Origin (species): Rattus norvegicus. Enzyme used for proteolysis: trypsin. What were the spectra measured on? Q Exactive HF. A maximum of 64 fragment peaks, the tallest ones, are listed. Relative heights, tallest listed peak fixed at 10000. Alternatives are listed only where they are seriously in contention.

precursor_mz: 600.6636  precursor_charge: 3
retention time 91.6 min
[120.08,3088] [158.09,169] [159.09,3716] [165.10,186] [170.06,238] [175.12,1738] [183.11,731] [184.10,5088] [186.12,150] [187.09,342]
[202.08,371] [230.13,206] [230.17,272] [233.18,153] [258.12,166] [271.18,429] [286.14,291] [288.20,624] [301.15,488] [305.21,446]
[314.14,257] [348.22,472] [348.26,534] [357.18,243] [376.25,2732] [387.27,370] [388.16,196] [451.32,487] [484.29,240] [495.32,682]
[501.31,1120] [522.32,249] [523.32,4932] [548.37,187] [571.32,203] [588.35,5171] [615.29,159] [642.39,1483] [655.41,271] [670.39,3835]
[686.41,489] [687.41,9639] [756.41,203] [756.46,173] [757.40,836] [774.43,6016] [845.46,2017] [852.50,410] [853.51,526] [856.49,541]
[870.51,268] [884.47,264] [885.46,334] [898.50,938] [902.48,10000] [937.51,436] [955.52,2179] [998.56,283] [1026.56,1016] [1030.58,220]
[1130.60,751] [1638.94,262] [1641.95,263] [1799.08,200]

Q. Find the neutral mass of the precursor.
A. Taking the proton mass 1.00728 off the m/z and then multiplying by 3 gives 1798.969 Da.

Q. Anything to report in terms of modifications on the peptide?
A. Yes. To be listed: a TMTpro tag on the N-terminus and succinylation on K4.

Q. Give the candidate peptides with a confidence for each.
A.
1. (tmtpro)-AFFK(succ)GAWSNVLR (high)

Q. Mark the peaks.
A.
120.08  immonium F
158.09  y1-NH3
159.09  immonium W
175.12  y1
202.08  SN internal
230.13  AW-CO internal
258.12  AW internal
271.18  y2-NH3
286.14  K(succ)G internal
288.20  y2
301.15  SNV internal
305.21  whole tag
348.26  a1
357.18  K(succ)GA internal
376.25  b1
387.27  y3
388.16  WSN internal
484.29  y4-NH3
495.32  a2
501.31  y4
523.32  b2
571.32  y5-NH3
588.35  y5
642.39  a3
670.39  b3
756.41  y6-H2O
757.40  y6-NH3
774.43  y6
845.46  y7
870.51  a4
884.47  y8-H2O
885.46  y8-NH3
898.50  b4
902.48  y8
937.51  b5-H2O
955.52  b5
998.56  a6
1026.56  b6
1130.60  y9

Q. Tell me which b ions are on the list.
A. b1, b2, b3, b4, b5 and b6.

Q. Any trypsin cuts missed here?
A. None present.